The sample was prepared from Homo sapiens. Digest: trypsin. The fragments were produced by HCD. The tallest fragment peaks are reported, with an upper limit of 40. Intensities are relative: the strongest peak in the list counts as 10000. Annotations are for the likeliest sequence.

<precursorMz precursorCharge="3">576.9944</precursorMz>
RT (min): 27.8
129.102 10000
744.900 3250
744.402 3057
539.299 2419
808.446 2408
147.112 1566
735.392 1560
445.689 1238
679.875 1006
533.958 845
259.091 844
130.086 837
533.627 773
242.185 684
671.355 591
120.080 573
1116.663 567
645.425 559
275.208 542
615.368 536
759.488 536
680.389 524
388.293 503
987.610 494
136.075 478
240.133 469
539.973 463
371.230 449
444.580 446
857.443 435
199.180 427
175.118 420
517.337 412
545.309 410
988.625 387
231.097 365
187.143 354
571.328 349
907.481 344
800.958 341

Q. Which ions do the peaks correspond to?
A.
- y1, 147.112
- y2, 275.208
- y3, 388.293
- y4, 517.337
- y5, 645.425
- y10(2+), 615.368
- y11(2+), 679.875
- y12(2+), 744.402
- y13(2+), 808.446
- y13(3+), 539.299
- b2, 242.185
- b3, 371.230
- b11(2+), 671.355
- y1-H2O, 129.102
- y1-NH3, 130.086
- y12-H2O(2+), 735.392
- precursor-NH3(3+), 571.328
- y12(2+) iso1, 744.900

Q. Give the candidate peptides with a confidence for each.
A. IKEELEDLNKEIKK 0.99